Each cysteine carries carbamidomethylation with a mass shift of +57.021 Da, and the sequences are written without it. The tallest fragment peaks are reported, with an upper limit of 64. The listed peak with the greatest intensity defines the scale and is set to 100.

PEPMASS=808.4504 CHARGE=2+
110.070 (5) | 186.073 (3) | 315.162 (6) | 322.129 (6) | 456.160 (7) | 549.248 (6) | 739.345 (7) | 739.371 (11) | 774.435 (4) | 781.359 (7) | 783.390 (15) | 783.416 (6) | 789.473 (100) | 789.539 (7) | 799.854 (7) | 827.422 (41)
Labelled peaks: {"b3": 315.16, "y7": 789.47, "b7": 827.42}
Assignment: NLSRQIDNIAKSTR (low, 60%); alternatively something unlisted (low, 40%)
Measured neutral mass: 1614.886 Da

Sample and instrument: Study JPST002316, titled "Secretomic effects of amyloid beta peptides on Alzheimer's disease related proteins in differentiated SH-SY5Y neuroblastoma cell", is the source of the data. The sample material stems from Homo sapiens. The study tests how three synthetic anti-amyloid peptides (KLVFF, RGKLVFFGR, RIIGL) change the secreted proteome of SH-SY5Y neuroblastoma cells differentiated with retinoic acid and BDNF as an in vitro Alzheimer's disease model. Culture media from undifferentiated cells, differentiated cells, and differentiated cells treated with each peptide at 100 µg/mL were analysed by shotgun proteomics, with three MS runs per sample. Sample conditions: strain: SH-SY5Y; material: culture medium (secretome); differentiation: retinoic acid and BDNF; dose: 100 µg/mL; medium: DMEM with 10% FBS; method: nanoLC ZenoTOF 7600 DDA. The protein sample was treated with trypsin for digestion. These are HCD spectra.